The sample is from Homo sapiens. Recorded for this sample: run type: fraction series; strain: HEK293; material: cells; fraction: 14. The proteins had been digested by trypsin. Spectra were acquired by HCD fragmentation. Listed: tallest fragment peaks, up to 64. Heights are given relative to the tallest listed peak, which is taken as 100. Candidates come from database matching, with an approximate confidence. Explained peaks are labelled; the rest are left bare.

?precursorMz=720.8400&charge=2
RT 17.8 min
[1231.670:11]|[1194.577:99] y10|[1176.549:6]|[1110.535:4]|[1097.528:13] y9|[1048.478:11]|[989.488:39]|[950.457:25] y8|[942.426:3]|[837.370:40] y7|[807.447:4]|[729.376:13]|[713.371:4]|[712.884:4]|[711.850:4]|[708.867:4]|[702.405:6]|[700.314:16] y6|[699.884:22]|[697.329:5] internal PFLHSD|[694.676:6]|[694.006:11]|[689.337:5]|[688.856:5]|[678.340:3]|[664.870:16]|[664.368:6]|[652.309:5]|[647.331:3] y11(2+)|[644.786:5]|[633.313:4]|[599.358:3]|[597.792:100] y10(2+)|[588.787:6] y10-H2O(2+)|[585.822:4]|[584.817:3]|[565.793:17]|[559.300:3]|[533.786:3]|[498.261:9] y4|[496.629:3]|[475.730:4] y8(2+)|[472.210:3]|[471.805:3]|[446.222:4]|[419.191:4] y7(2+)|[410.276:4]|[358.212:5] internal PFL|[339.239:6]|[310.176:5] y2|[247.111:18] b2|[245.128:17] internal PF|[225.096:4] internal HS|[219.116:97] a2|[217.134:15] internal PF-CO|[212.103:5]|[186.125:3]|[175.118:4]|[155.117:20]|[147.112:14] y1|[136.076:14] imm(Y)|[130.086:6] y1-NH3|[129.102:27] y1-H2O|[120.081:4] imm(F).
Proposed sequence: M[Oxidation]VPFLHSDSTYK (90%)
Mods: oxidation on M1
Chemical formula: C65H97N15O20S
Mass error: -7.0 ppm
Bond coverage: 9 of 11
Protein: tRNA (guanine(10)-N(2))-methyltransferase TRMT11 (TRMT11, Q7Z4G4)
Residues: 98-109
Organism: Homo sapiens
Order not shown by the fragments: S7-D8, S9-T10